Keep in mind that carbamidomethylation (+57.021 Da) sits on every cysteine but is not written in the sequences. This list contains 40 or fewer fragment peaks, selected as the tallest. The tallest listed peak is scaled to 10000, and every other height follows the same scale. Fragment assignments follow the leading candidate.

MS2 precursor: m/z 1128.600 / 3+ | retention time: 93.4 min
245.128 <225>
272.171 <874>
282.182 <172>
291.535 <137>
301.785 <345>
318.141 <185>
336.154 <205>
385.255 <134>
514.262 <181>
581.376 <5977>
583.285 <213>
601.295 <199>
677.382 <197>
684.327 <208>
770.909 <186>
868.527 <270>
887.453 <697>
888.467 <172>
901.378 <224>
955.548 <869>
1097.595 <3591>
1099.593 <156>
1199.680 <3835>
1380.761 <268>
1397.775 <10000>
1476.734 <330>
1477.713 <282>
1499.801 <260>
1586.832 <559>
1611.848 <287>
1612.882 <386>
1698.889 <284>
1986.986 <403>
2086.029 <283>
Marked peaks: y2 +PR (272.171), y3 +L (385.255), y5 +PV (581.376), y8 +STV (868.527), y9 +S (955.548), y11 +PF (1199.680), y13 +PT (1397.775), y31+++ (1099.593), b3 +SFT (336.154), b8 (887.453), b10 +PL (1097.595), y13-NH3 (1380.761), b3-H2O (318.141), PF internal (245.128), PPTFA internal (514.262), PPTFAS internal (601.295)
Top candidate: SFTLSTLHPLPPTFASTSTPTPFSSTVPVLPR - 90%
Bond coverage: 11 of 31 | Protein match: Pyridoxamine 5'-phosphate oxidase Alr4036 family FMN-binding domain-containing protein (SMACR_01683, A0A8S9A4L1) | Protein positions: 131-162 | Protein's organism: Sordaria macrospora | Precursor neutral mass: 3382.778 Da

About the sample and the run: This sample is of Sordaria macrospora origin. Conditions of this sample: strain: R19027 (wild type); genotype: wild type; genome: PRJNA391581; material: mycelium; time: 7 days; medium: BMM liquid medium; method: trypsin digestion, pH 8. For digestion, trypsin was used.